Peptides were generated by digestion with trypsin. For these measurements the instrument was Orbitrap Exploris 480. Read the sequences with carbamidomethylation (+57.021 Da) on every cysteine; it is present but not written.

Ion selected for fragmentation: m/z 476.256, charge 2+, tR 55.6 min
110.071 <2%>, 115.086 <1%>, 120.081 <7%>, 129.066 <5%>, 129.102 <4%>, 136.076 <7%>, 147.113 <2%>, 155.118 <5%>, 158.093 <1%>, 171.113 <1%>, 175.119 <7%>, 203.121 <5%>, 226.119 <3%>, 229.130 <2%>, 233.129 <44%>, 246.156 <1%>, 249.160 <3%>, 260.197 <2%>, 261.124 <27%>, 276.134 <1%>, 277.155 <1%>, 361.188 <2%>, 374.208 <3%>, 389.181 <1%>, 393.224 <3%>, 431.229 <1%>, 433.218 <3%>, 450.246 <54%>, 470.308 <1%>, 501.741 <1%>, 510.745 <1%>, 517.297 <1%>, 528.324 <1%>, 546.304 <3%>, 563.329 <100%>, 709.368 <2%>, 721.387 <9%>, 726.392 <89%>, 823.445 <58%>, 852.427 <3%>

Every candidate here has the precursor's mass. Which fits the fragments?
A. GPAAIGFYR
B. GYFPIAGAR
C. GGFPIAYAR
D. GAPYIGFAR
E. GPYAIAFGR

Candidate D: GAPYIGFAR. Matched ions (b and y): 3 for A, 3 for B, 2 for C, 10 for D and 4 for E.

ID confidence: near certain
Peak identities: y1 175.119, y2 246.156, y3 393.224, y4 450.246, y5 563.329, y6 726.392, y7 823.445, b2 129.066, b3 226.119, b4 389.181, y1-NH3 158.093, y2-NH3 229.130, y4-NH3 433.218, y5-NH3 546.304, y6-NH3 709.368, a4 361.188, internal IG 171.113, internal PY-CO 233.129, internal YI-CO 249.160, internal PY 261.124, internal GFA 276.134, internal YI 277.155, internal PYI 374.208, internal PYIG 431.229, F immonium 120.081, Y immonium 136.076